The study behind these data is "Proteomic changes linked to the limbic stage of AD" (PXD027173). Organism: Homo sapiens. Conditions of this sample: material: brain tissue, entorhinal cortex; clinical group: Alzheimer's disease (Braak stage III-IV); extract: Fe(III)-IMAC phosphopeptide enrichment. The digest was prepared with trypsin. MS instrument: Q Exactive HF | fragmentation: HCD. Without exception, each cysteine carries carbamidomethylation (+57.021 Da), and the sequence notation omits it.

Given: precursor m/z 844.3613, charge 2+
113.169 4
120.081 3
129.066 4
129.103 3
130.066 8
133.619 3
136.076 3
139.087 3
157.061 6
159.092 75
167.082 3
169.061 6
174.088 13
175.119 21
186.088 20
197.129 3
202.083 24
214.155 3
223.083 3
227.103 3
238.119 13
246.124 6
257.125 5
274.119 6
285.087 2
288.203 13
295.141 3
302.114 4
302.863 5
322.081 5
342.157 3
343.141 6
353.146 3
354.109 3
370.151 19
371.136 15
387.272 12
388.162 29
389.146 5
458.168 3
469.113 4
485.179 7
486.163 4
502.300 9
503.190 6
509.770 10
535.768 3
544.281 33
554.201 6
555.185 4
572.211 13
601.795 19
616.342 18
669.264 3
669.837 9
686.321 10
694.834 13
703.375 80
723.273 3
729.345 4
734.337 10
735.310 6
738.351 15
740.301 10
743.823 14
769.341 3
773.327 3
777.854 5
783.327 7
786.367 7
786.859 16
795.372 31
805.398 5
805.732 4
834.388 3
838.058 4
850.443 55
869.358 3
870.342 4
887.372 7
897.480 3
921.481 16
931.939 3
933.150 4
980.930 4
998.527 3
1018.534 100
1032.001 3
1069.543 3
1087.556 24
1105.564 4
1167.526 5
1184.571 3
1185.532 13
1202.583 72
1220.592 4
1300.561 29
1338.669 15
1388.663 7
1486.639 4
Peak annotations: 175.119 is y1, 288.203 is y2, 387.272 is y3, 502.300 is y4, 616.342 is y5, 703.375 is y6, 850.443 is y7, 921.481 is y8, 1018.534 is y9, 509.770 is y9 2+, 1185.532 is y10, 1300.561 is y11, 1486.639 is y12, 743.823 is y12 2+, 202.083 is b2, 388.162 is b3, 503.190 is b4, 1087.556 is y10-H3PO4, 1167.526 is y10-H2O, 544.281 is y10-H3PO4 2+, 1202.583 is y11-H3PO4, 601.795 is y11-H3PO4 2+, 1388.663 is y12-H3PO4, 694.834 is y12-H3PO4 2+, 735.310 is y12-NH3 2+, 738.351 is y13-H3PO4 2+, 370.151 is b3-H2O, 371.136 is b3-NH3, 485.179 is b4-H2O, 486.163 is b4-NH3, 572.211 is b5-H3PO4, 669.264 is b6-H3PO4, 740.301 is b7-H3PO4, 887.372 is b8-H3PO4, 174.088 is a2, 795.372 is precursor-H3PO4 2+, 246.124 is SW-CO internal, 274.119 is SW internal, 302.114 is WD internal, 389.146 is SWD internal, 469.113 is WDS[+79.9663] internal, 120.081 is Imm-F, 159.092 is Imm-W
Peptide call: NSWDS[+79.9663]PAFSNDVIR (confidence 0.99)
Modified residues: phosphorylation on S5 | Formula: C70H103N20O27P | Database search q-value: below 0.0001 | Organism: Homo sapiens | Measured neutral mass: 1686.708 Da